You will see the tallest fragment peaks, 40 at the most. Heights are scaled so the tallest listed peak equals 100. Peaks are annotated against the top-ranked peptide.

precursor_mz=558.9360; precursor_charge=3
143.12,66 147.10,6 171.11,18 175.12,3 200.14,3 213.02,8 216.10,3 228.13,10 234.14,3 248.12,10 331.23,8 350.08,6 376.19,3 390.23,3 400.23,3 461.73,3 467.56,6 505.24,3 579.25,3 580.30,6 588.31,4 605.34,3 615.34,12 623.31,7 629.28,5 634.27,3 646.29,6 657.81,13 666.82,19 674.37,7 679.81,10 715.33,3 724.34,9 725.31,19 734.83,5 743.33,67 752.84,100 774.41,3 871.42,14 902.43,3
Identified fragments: y15++ 752.84 | y7 743.33 | a2 143.12 | y13++ 666.82 | y7-H2O 725.31 | b2 171.11 | y8 871.42 | y13-H2O++ 657.81 | b3 228.13 | y2 248.12 | y14++ 724.34 | y12++ 623.31 | y14-H2O++ 715.33 | a3 200.14
Top hit: GLGDSSSSLKPSSSHTQ - 0.99
PTMs: none
Chemical formula: C67H111N21O29
Mass error: +0.3 ppm
Intensity explained: 74%
Protein: Probable alpha,alpha-trehalose-phosphate synthase [UDP-forming] 8 (TPS8, Q0WUI9)
Location: 833-849
Organism: Arabidopsis thaliana
Measured neutral mass: 1673.786 Da
Specificity: one end was not made by the enzyme
Residues the ladder does not order: G1-L2, S6-L9, P11-H15, T16-Q17

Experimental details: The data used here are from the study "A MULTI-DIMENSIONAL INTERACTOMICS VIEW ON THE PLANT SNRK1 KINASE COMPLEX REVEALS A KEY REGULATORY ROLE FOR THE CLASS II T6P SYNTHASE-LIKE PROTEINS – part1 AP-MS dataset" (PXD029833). The sample originates from Arabidopsis thaliana. The proteins had been digested by trypsin.